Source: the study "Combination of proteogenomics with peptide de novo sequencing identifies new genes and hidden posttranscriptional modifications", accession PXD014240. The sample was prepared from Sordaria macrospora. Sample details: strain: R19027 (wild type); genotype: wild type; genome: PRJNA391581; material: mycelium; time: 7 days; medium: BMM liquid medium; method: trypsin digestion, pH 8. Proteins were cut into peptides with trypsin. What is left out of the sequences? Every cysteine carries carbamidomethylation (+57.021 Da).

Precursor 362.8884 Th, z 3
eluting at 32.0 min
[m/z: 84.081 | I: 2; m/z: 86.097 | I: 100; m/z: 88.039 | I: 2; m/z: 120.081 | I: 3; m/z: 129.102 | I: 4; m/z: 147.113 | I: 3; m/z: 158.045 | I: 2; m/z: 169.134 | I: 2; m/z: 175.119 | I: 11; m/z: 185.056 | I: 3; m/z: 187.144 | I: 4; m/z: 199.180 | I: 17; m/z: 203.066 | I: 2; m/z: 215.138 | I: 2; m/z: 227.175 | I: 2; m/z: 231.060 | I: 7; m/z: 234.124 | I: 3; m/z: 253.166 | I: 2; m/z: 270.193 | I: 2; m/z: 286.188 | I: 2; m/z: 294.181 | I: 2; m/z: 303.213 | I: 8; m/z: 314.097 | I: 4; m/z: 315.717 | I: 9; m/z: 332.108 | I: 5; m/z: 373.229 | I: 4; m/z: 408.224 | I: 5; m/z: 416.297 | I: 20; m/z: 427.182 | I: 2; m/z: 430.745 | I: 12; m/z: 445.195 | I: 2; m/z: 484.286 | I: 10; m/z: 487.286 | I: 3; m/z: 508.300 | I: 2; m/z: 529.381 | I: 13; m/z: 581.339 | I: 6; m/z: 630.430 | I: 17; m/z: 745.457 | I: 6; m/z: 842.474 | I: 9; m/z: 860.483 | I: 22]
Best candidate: IIN(+0.98)DTLIKR 0.99
Monoisotopic mass: 1085.6445 Da | Mass error: -1.0 ppm | Intensity explained: 84% | Bonds covered: 8 of 8 | Precursor neutral mass: 1085.643 Da | Residues the ladder does not order: none
Fragment assignments:
| m/z | ion |
|---|---|
| 175.119 | y1 |
| 303.213 | y2 |
| 416.297 | y3 |
| 529.381 | y4 |
| 630.430 | y5 |
| 315.717 | y5++ |
| 745.457 | y6 |
| 373.229 | y6++ |
| 860.483 | y7 |
| 430.745 | y7++ |
| 487.286 | y8++ |
| 227.175 | b2 |
| 286.188 | y2-NH3 |
| 842.474 | y7-H2O |
| 199.180 | a2 |
| 187.144 | int. TL-CO |
| 203.066 | int. N(+0.98)D-CO |
| 215.138 | int. TL |
| 231.060 | int. N(+0.98)D |
| 314.097 | int. N(+0.98)DT-H2O |
| 332.108 | int. N(+0.98)DT |
| 445.195 | int. IN(+0.98)DT |
| 84.081 | imm(K-NH3) |
| 86.097 | imm(L/I) |
| 88.039 | imm(D) |